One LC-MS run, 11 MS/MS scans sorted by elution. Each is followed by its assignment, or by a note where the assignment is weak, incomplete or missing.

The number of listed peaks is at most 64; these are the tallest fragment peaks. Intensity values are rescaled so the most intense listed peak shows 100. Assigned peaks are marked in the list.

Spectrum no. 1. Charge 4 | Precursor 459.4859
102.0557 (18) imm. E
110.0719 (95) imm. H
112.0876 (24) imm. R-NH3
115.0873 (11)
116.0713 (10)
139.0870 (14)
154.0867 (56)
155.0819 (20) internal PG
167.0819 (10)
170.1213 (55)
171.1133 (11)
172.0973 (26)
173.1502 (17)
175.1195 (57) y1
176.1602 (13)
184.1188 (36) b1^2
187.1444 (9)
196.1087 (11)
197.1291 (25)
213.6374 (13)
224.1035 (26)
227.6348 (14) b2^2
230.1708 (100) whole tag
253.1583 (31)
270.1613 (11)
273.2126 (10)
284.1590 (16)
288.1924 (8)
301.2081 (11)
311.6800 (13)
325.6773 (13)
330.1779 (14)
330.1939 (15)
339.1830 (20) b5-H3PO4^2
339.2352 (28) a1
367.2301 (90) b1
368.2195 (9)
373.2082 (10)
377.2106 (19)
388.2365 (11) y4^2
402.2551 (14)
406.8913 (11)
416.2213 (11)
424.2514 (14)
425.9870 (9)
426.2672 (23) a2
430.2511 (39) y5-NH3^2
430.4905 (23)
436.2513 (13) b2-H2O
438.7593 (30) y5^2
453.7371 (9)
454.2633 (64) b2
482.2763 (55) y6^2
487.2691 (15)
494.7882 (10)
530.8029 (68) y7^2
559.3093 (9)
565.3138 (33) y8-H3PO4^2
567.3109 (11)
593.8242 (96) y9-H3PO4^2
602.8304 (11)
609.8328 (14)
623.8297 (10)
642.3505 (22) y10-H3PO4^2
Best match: (+229.16)-HSPGS(+79.97)PSTK(+229.16)NER
Conf.: firm
Next best: none
Mods: a TMT 6/10/11-plex tag on the N-terminus, phosphorylation on S5 and a TMT 6/10/11-plex tag on K9
Elemental formula: C68[13C]8H126N21[15N]2O27P
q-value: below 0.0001

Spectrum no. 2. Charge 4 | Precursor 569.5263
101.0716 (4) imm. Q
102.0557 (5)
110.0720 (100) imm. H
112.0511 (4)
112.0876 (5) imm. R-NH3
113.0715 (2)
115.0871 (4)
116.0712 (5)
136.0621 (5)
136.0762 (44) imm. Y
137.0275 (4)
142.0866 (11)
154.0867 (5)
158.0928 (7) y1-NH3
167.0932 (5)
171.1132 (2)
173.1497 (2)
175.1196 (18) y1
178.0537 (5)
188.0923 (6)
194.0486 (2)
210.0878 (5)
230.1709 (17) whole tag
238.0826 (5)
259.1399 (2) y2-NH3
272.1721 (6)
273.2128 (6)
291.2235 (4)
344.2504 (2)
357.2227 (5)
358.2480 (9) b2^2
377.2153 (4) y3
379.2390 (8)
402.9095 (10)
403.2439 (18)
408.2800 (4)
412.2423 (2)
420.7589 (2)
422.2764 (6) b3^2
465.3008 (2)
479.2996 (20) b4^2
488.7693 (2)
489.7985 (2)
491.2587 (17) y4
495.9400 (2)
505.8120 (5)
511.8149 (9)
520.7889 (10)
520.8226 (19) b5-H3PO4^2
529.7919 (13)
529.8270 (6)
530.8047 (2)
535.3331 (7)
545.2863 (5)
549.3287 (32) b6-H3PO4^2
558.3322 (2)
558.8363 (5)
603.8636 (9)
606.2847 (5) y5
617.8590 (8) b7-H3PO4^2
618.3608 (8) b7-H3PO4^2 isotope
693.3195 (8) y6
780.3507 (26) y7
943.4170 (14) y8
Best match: (+229.16)-QK(+229.16)QNT(+79.97)GHYSSDNTTR
Conf.: firm
Next best: none
Mods: a TMT 6/10/11-plex tag on the N-terminus, a TMT 6/10/11-plex tag on K2 and phosphorylation on T5
Elemental formula: C85[13C]8H150N27[15N]2O35P

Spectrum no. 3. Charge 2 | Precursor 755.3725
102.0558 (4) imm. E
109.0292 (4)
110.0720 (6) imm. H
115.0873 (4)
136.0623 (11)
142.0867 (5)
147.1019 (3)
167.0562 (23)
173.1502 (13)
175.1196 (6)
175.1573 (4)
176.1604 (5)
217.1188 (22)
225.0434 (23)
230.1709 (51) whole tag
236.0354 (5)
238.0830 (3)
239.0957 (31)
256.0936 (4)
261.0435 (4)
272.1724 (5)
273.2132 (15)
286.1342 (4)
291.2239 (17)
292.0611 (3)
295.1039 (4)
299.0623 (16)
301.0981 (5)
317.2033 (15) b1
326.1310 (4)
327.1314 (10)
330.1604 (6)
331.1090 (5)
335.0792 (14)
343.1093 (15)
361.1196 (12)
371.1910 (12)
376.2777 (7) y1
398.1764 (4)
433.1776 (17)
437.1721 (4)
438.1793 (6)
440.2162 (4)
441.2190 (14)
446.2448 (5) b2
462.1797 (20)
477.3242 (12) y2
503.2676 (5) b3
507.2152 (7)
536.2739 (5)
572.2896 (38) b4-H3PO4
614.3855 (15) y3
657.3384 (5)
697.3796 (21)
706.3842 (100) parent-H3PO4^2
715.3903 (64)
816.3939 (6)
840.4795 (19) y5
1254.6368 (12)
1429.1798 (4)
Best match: (+229.16)-SEGS(+79.97)PEHTK(+229.16)
Conf.: firm
Next best: none
Mods: a TMT 6/10/11-plex tag on the N-terminus, phosphorylation on S4 and a TMT 6/10/11-plex tag on K9
Elemental formula: C55[13C]8H103N14[15N]2O24P
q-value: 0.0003

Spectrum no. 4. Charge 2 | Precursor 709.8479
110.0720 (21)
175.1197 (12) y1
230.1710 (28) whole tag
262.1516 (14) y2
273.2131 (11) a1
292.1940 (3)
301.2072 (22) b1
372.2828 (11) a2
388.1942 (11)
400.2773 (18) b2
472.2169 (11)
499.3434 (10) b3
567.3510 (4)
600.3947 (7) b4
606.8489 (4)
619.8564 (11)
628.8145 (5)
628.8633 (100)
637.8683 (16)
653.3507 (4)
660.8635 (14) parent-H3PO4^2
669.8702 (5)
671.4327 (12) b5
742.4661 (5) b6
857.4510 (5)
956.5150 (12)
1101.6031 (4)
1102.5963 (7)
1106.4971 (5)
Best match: (+229.16)-AVVTAATM(+15.99)S(+79.97)SR
Conf.: fair
Next best: (+229.16)-AVVTAAT(+79.97)M(+15.99)SSR [speculative]; (+229.16)-AVVTAATM(+15.99)SS(+79.97)R [speculative]

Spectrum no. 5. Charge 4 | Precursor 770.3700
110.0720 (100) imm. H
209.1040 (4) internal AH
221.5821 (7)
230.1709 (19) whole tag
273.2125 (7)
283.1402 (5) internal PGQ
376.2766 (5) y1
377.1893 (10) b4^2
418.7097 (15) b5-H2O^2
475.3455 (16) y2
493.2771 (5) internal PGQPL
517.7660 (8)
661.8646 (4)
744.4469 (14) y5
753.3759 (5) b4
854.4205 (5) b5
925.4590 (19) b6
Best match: (+229.16)-HQEETAHAPGQPLHC(+57.02)STGS(+79.97)PGDVK(+229.16)
Conf.: fair
Next best: (+229.16)-HQEETAHAPGQPLHC(+57.02)S(+79.97)TGSPGDVK(+229.16) [speculative]; (+229.16)-HQEETAHAPGQPLHC(+57.02)ST(+79.97)GSPGDVK(+229.16) [speculative]

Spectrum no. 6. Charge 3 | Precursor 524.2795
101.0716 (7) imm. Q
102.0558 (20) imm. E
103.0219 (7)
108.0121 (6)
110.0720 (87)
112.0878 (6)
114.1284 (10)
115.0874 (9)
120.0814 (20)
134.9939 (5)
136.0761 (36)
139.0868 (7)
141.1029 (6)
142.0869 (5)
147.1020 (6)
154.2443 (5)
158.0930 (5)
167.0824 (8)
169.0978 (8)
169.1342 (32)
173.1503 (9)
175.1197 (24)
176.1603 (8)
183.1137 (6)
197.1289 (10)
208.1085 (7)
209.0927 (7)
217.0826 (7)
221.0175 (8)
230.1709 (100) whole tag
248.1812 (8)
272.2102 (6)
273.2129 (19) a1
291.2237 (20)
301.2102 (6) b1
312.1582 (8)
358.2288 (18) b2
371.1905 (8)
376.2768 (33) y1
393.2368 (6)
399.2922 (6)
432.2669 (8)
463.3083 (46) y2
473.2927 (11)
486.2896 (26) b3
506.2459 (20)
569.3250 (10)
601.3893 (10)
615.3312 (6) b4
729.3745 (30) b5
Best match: (+229.16)-AGQENIS(+79.97)VSK(+229.16)
Conf.: firm
Next best: none
Mods: a TMT 6/10/11-plex tag on the N-terminus, phosphorylation on S7 and a TMT 6/10/11-plex tag on K10
Elemental formula: C58[13C]8H114N15[15N]2O24P
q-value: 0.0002

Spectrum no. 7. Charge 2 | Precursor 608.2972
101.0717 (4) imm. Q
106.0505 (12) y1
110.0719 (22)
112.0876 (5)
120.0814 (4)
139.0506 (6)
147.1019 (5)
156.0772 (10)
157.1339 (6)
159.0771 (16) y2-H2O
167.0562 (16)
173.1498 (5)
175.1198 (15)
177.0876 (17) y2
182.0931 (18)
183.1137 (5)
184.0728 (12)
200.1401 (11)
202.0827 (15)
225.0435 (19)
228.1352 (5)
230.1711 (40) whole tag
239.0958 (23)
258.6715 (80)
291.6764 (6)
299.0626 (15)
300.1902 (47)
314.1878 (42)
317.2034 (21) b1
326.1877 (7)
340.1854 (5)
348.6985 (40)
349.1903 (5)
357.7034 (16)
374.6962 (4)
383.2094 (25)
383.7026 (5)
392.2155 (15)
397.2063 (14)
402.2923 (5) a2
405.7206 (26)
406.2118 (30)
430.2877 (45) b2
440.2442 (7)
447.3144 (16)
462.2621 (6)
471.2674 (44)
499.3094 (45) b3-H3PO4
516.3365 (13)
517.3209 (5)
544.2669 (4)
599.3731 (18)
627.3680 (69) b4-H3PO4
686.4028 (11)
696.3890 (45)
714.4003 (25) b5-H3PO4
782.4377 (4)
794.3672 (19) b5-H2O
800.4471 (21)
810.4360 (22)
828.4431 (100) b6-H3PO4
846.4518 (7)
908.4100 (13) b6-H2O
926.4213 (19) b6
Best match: (+229.16)-SLS(+79.97)QSNLAS
Conf.: good
Next best: (+229.16)-SLSQS(+79.97)NLAS [speculative]
Mods: a TMT 6/10/11-plex tag on the N-terminus and phosphorylation on S3
Elemental formula: C44[13C]4H84N12[15N]O21P

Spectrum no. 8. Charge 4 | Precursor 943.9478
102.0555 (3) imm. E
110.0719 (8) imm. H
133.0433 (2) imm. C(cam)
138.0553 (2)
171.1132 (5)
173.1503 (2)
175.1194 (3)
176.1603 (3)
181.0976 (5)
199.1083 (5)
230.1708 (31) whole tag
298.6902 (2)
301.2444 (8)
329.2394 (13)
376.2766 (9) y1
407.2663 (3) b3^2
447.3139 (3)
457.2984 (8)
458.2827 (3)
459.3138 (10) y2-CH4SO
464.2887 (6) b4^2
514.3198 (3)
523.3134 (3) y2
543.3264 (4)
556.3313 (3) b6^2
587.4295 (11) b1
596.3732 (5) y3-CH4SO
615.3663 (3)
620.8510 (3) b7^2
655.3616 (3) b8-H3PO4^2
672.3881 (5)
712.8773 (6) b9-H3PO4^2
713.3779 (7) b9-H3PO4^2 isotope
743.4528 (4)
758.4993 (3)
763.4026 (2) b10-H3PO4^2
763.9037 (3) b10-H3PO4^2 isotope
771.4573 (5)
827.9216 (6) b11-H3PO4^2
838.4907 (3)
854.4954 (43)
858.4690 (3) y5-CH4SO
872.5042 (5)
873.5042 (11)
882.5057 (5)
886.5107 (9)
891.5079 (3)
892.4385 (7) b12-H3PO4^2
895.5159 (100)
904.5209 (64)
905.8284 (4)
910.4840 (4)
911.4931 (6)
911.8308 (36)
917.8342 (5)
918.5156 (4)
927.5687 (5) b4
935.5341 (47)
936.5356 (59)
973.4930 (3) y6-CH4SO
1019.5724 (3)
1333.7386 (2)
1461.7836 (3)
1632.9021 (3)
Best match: (+229.16)-K(+229.16)PENPSES(+79.97)DTEEPTIC(+57.02)GPTQDDFHM(+15.99)K(+229.16)
Conf.: good
Next best: none
Mods: a TMT 6/10/11-plex tag on the N-terminus, a TMT 6/10/11-plex tag on K1, phosphorylation on S8, carbamidomethylation on C16, oxidation on M25 and a TMT 6/10/11-plex tag on K26
Elemental formula: C148[13C]12H250N36[15N]3O59PS2
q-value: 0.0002

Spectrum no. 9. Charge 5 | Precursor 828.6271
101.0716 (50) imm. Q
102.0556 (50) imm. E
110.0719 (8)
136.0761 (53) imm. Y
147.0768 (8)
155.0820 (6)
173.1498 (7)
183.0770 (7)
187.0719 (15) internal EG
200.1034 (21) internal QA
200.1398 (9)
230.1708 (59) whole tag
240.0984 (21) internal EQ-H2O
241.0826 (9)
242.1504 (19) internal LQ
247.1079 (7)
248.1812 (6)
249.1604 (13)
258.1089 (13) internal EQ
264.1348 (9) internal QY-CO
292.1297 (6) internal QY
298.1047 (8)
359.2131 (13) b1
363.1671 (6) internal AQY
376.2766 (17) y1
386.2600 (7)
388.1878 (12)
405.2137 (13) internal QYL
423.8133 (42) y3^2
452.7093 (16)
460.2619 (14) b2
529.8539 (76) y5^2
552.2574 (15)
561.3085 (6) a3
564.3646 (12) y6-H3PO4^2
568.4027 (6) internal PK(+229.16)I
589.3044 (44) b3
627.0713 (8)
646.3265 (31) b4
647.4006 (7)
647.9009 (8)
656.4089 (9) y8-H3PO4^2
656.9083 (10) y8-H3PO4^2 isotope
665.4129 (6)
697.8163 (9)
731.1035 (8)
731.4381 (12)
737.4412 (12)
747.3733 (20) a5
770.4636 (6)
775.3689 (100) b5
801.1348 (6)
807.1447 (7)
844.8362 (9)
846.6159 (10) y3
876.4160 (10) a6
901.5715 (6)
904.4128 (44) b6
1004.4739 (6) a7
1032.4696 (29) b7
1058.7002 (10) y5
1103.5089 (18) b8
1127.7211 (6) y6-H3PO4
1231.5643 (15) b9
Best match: (+229.16)-ETEGEEQAQYLQVTS(+79.97)C(+57.02)PK(+229.16)IPSS(+79.97)PDLK(+229.16)K(+229.16)
Conf.: tentative
Next best: (+229.16)-ETEGEEQAQYLQVT(+79.97)SC(+57.02)PK(+229.16)IPSS(+79.97)PDLK(+229.16)K(+229.16) [speculative]; (+229.16)-ETEGEEQAQYLQVTSC(+57.02)PK(+229.16)IPS(+79.97)S(+79.97)PDLK(+229.16)K(+229.16) [speculative]; (+229.16)-ETEGEEQAQY(+79.97)LQVTSC(+57.02)PK(+229.16)IPSS(+79.97)PDLK(+229.16)K(+229.16) [speculative]

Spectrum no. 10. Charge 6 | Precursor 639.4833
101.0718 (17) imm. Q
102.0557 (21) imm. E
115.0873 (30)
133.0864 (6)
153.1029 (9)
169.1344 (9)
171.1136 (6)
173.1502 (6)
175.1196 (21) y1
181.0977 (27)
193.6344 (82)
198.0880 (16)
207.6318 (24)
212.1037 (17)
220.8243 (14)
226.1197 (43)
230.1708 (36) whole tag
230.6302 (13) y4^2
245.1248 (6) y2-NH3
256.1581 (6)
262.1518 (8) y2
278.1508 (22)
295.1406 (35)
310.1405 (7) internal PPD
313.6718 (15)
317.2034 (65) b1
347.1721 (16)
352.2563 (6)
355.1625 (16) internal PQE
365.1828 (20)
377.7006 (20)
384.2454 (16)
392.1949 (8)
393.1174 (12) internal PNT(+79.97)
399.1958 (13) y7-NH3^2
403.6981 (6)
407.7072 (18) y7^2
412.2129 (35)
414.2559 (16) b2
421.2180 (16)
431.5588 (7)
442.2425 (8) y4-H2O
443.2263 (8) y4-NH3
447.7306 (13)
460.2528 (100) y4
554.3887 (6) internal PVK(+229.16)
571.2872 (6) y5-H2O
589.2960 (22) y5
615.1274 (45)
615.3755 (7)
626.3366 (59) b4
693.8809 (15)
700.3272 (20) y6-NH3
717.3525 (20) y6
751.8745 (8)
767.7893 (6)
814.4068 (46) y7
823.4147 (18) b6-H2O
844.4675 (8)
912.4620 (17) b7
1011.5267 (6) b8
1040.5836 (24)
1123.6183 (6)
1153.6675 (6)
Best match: (+229.16)-SPPDQSAVPNT(+79.97)PPST(+79.97)PVK(+229.16)LEEDLPQEPTSR
Conf.: tentative
Next best: (+229.16)-SPPDQSAVPNT(+79.97)PPS(+79.97)TPVK(+229.16)LEEDLPQEPTSR [speculative]; (+229.16)-SPPDQSAVPNTPPS(+79.97)T(+79.97)PVK(+229.16)LEEDLPQEPTSR [speculative]

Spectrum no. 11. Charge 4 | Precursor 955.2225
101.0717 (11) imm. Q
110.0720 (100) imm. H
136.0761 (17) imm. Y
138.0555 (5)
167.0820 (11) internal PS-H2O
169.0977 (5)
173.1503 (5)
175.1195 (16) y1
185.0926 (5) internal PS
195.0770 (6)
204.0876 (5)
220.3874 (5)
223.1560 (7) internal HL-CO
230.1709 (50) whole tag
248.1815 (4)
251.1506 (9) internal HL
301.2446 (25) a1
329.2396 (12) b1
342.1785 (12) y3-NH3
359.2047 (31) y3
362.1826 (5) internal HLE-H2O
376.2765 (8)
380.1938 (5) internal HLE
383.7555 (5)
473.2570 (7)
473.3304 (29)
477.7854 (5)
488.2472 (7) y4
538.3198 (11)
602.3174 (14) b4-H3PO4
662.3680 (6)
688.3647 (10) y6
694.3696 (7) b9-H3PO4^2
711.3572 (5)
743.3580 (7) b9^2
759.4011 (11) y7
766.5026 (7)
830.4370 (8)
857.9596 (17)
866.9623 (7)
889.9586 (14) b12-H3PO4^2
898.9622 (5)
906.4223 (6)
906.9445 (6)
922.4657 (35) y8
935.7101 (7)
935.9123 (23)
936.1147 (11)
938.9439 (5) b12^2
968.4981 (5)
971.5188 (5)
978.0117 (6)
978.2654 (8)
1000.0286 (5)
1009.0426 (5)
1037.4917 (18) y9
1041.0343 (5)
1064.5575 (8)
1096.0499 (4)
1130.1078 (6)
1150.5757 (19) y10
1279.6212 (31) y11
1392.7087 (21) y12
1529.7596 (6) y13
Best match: (+229.16)-VM(+15.99)GS(+79.97)PEK(+229.16)SDIYDVGAGQHLELDYASLEPSR
Conf.: good
Next best: none
Mods: a TMT 6/10/11-plex tag on the N-terminus, oxidation on M2, phosphorylation on S4 and a TMT 6/10/11-plex tag on K7
Elemental formula: C157[13C]8H260N39[15N]2O58PS

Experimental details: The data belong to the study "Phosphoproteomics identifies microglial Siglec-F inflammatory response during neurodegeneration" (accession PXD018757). Organism: Mus musculus. The sample: method: TMT labelled, phosphopeptide enrichment, LC-MS/MS. Digestion of the proteins employed trypsin. Dissociation method: HCD.